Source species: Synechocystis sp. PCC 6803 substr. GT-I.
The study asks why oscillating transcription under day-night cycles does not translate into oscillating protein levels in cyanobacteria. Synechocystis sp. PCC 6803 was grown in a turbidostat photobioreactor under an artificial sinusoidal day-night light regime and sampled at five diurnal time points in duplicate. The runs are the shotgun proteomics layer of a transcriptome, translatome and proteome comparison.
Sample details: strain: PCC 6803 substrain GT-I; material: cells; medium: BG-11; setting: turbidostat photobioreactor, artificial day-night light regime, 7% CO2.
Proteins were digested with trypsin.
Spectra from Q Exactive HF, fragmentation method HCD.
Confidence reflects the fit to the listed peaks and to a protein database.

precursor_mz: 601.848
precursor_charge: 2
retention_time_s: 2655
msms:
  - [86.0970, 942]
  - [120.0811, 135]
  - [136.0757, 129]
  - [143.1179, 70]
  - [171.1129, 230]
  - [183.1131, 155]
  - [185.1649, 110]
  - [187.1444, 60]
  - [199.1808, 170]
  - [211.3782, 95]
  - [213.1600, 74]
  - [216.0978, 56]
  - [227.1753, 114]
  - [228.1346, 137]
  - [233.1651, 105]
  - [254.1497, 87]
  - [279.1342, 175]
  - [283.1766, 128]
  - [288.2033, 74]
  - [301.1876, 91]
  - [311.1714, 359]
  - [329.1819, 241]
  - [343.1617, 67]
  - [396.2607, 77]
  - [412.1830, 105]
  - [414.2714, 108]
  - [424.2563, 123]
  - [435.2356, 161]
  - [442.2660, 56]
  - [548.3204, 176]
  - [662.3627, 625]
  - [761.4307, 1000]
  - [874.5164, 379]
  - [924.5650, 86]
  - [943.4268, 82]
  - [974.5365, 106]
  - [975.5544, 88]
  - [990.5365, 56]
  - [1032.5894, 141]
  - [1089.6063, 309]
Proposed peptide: LGGTIVNIRPY
How sure: firm
Mods: none; Elemental formula: C55H91N15O15; Theoretical neutral mass: 1201.6819 Da; Intensity explained: 78%; Backbone bonds with an ion: 9 of 10; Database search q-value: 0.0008; From protein: Phycobilisome 8.9 kDa linker polypeptide, phycocyanin-associated, rod (cpcD, P73202); Protein positions: 65-75; Precursor neutral mass: 1201.681 Da; Specificity: one end was not made by the enzyme; Stretches of unproven order: P10-Y11
Annotation: y6 at 761.4307; imm. L/I at 86.0970; y5 at 662.3627; y7 at 874.5164; b4-H2O at 311.1714; y10 at 1089.6063; b4 at 329.1819; b2 at 171.1129; y4 at 548.3204; y2 at 279.1342; y3 at 435.2356; y9 at 1032.5894; b3 at 228.1346; imm. Y at 136.0757; b5-H2O at 424.2563; internal IV-CO at 185.1649; a5 at 414.2714; a4 at 301.1876; y8 at 975.5544; b9 at 924.5650; internal IV at 213.1600; a2 at 143.1179; internal GGT at 216.0978; b5 at 442.2660